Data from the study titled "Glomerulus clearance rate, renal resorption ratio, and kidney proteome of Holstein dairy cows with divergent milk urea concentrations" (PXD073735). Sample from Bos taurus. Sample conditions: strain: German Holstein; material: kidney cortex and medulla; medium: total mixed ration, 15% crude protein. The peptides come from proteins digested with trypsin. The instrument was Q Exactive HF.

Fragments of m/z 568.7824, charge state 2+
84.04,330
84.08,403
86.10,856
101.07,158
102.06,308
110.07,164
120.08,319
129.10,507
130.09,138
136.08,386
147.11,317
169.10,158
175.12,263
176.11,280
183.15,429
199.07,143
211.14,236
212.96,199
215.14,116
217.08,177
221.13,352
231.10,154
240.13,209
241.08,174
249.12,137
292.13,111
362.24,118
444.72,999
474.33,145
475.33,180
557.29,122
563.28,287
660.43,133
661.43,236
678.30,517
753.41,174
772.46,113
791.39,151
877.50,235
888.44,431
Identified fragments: [(86.10, "immonium L/I"), (120.08, "immonium F"), (175.12, "y1"), (221.13, "a2"), (249.12, "b2"), (444.72, "y8(2+)"), (563.28, "y5"), (678.30, "y6"), (791.39, "y7"), (888.44, "y8")]
Peptide: FTPLDSSVDR
ID confidence: secure, 99%
Runners-up: none
Modifications: none; Elemental formula: C49H77N13O18; Monoisotopic mass: 1135.5510 Da; Source protein: Nitric oxide synthase-interacting protein (NOSIP, Q3SWY5); Observed mass: 1135.550 Da